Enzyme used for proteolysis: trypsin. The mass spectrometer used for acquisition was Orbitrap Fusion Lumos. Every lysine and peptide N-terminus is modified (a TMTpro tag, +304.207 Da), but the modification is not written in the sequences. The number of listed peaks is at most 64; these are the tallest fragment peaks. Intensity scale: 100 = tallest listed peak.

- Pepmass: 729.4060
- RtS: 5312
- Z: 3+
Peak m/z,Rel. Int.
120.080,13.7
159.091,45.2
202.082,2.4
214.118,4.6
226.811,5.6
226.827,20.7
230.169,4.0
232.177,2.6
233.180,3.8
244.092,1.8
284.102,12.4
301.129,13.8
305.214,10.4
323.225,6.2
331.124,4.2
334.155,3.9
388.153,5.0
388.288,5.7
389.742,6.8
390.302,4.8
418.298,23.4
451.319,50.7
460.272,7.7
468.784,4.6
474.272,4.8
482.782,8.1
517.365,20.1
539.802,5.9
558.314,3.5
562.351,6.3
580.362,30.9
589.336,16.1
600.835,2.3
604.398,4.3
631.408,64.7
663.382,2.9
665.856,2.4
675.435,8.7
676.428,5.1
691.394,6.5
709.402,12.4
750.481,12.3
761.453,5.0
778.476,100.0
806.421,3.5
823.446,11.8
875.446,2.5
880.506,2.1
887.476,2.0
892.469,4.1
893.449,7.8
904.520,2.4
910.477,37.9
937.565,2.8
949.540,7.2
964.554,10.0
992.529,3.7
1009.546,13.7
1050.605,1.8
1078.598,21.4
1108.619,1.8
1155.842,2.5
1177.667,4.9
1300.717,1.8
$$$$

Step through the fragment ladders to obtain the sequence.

The neutral mass calculated from the precursor m/z 729.4060 and charge 3+ is 2185.196 Da.

The y-ion series, read from the C-terminus, with a start of 19.018 (water plus a proton):
y1 451.319: +432.301 = K(+304.21)
y2 580.362: +129.043 = E
y3 709.402: +129.040 = E
y4 823.446: +114.044 = N
y5 910.477: +87.031 = S
y6 1009.546: +99.069 = V
y7 1108.619: +99.073 = V
Gap between the last y ion and the whole peptide (MH+): 1077.58 = residues left unassigned

b ladder from the N-terminus, baseline proton = 1.007:
b1 418.298: +417.291 = L/I with the terminal +304.21
b2 517.365: +99.067 = V
b3 631.408: +114.043 = N
b4 778.476: +147.068 = F
b5 964.554: +186.078 = W
b6 1078.598: +114.044 = N
b7 1177.667: +99.069 = V

IVNFWNVVSNEEK matches; calculated mass 2185.203 Da. The ladders do not distinguish L from I.

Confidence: firm
Peak assignments:
y1 451.319
y2 580.362
y3 709.402
y4 823.446
y5 910.477
y6 1009.546
y7 1108.619
b1 418.298
b2 517.365
b3 631.408
b4 778.476
b5 964.554
b6 1078.598
b7 1177.667
y2-H2O 562.351
y3-H2O 691.394
y4-NH3 806.421
y5-H2O 892.469
y5-NH3 893.449
b4-NH3 761.453
a1 390.302
a4 750.481
a6 1050.605
int. SN 202.082
int. VN 214.118
int. NE 244.092
int. WN 301.129
int. SNE 331.124
int. FW 334.155
imm. F 120.080
imm. W 159.091
tag ion 305.214